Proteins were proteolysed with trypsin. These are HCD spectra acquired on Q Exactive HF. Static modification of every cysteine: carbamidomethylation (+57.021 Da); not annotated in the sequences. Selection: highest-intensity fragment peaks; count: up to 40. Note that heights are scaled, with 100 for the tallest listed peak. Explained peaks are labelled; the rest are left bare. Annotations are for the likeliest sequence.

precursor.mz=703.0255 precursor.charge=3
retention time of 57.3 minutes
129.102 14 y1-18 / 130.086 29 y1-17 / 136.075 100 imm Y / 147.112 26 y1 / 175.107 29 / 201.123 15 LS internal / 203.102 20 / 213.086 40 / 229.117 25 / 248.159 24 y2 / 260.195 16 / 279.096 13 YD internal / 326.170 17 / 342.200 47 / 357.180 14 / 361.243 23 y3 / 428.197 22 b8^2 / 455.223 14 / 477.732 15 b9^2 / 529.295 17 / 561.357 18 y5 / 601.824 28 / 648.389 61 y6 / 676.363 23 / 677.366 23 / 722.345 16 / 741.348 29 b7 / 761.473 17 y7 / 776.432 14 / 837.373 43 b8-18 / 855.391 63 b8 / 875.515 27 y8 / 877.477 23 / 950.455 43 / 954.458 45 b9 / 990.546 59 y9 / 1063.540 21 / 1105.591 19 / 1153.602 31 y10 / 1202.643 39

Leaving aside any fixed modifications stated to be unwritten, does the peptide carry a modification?
Nope.

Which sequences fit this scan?
TSTHSNLNVYDNLSSILTK
Conf.: 0.99

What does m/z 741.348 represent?
m/z 741.348: b7, the first 7 residues (TSTHSNL), charge 1+.

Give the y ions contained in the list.
y1, y2, y3, y5, y6, y7, y8, y9 and y10.